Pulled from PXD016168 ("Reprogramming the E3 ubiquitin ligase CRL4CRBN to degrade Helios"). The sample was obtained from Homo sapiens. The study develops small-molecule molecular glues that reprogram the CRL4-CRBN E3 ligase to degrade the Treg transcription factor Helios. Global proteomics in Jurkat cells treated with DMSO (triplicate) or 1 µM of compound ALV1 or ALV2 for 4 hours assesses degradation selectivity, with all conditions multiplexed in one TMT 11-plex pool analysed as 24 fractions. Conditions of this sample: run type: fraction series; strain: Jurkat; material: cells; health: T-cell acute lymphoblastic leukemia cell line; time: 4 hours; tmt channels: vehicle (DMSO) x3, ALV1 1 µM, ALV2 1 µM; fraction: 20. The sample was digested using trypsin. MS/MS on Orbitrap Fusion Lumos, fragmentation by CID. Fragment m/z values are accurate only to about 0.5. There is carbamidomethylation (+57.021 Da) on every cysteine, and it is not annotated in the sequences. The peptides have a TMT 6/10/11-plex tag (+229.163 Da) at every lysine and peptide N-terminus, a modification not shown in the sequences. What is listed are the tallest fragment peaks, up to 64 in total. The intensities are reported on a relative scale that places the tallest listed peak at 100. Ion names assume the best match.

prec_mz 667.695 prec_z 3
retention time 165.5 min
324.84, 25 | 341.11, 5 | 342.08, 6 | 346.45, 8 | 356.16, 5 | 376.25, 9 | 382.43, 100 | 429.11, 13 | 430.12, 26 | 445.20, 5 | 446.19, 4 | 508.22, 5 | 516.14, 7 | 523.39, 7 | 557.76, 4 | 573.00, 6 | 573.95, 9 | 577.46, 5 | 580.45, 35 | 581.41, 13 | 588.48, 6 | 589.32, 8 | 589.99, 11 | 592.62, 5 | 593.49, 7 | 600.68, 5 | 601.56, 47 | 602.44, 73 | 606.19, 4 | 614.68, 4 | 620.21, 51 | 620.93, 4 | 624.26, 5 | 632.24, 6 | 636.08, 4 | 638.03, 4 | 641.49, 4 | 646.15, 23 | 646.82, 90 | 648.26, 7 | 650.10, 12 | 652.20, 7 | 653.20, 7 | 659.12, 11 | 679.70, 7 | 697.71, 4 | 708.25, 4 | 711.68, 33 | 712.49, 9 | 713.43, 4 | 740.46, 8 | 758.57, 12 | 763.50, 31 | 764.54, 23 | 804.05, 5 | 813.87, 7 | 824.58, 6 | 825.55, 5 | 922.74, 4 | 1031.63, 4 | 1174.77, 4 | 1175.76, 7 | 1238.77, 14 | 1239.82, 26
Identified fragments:
376.25: y1 +K
523.39: y2 +F
580.45: y3 +G
824.58: y5 +LM
1238.77: y9
620.21: y9^2
324.84: b3^2 +RFD
763.50: b4 +D
382.43: b4^2
589.32: b8^2
646.15: b9^2 +L
711.68: b10^2 +M
581.41: y3+i
Proposed sequence: RFDDPGLM(ox)LMGFK (confidence 98%)
Modifications: oxidation on M8
Explained intensity: 39%
Backbone bonds with an ion: 7 of 12
Residues the ladder does not order: R1-D3, P5-M8